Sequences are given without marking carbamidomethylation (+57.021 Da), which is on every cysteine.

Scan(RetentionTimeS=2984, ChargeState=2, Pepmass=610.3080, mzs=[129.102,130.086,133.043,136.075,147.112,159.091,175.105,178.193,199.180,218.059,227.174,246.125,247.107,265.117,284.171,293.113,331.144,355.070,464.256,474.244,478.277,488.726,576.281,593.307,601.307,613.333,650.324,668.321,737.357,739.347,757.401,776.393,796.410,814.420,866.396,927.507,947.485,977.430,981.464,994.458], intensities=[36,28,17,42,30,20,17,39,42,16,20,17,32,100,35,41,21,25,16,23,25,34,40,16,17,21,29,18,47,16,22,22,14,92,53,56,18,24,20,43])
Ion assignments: 147.112 = y1 +K, 284.171 = y2 +H, 757.401 = y6, 814.420 = y7 +G, 927.507 = y8 +L, 464.256 = y8 2+, 293.113 = b2 +EY, 129.102 = y1-H2O, 130.086 = y1-NH3, 796.410 = y7-H2O, 265.117 = a2, 601.307 = p-H2O 2+, 133.043 = C(cam) immonium, 136.075 = Y immonium
Interpretation: EYLGSCLLHK (firm)
Mods: only the fixed ones; Mass error: -4.3 ppm; Intensity explained: 44%; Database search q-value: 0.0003; Protein match: Long-chain-fatty-acid--CoA ligase 5 (ACSL5, Q9ULC5); Position in protein: 116-125; Organism: Homo sapiens; Cleavage: one end was not made by the enzyme; Residues whose order the peaks leave open: E1-Y2, S5-L8

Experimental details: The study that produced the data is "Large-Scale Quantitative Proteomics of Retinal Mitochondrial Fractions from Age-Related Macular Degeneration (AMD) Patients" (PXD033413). The sample was prepared from Homo sapiens. Proteolysis was carried out with trypsin. The mass spectrometer used for acquisition was Orbitrap Fusion Lumos.